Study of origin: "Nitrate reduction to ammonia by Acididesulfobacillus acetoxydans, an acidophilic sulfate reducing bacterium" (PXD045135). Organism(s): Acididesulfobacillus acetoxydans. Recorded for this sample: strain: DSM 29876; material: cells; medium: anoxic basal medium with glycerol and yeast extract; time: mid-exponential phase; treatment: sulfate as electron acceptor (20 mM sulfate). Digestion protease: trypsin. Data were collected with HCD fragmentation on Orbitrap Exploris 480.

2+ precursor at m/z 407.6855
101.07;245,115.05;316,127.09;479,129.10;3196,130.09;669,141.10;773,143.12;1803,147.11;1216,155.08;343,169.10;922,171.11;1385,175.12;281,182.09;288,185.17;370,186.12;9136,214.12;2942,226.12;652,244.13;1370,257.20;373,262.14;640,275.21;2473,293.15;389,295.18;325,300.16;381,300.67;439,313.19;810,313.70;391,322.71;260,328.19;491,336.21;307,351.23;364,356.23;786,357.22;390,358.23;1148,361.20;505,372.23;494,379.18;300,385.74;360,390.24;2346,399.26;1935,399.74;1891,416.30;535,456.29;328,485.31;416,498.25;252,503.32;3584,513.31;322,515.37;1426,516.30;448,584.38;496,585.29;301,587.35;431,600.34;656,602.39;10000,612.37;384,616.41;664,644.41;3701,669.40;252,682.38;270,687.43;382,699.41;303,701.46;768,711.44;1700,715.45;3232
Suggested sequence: GGDSHWR
P(correct): 90%
Mods: none; Error: +5.7 ppm; Bonds covered: 6 of 6; Source protein: ACT domain-containing protein (DEACI_0380, A0A8S0Y3W8); Organism: Acididesulfobacillus acetoxydans
Labelled peaks:
101.07;245 n/a,115.05;316 b2,127.09;479 n/a,129.10;3196 n/a,130.09;669 n/a,141.10;773 n/a,143.12;1803 n/a,147.11;1216 n/a,155.08;343 n/a,169.10;922 n/a,171.11;1385 n/a,175.12;281 y1,182.09;288 n/a,185.17;370 n/a,186.12;9136 n/a,214.12;2942 n/a,226.12;652 n/a,244.13;1370 n/a,257.20;373 n/a,262.14;640 n/a,275.21;2473 n/a,293.15;389 y4²⁺,295.18;325 n/a,300.16;381 n/a,300.67;439 n/a,313.19;810 n/a,313.70;391 n/a,322.71;260 n/a,328.19;491 n/a,336.21;307 n/a,351.23;364 n/a,356.23;786 n/a,357.22;390 n/a,358.23;1148 n/a,361.20;505 y2,372.23;494 n/a,379.18;300 y6²⁺,385.74;360 n/a,390.24;2346 n/a,399.26;1935 n/a,399.74;1891 n/a,416.30;535 n/a,456.29;328 n/a,485.31;416 n/a,498.25;252 y3,503.32;3584 n/a,513.31;322 n/a,515.37;1426 n/a,516.30;448 n/a,584.38;496 n/a,585.29;301 y4,587.35;431 n/a,600.34;656 n/a,602.39;10000 n/a,612.37;384 n/a,616.41;664 n/a,644.41;3701 n/a,669.40;252 n/a,682.38;270 n/a,687.43;382 n/a,699.41;303 n/a,701.46;768 n/a,711.44;1700 n/a,715.45;3232 n/a
Likely also present: NVVLDKK (2+, m/z 408.25): y1 147.11; b2 214.12; y2 275.21; b3 313.19; y3 390.24; y4 503.32; y5 602.39; y6 701.46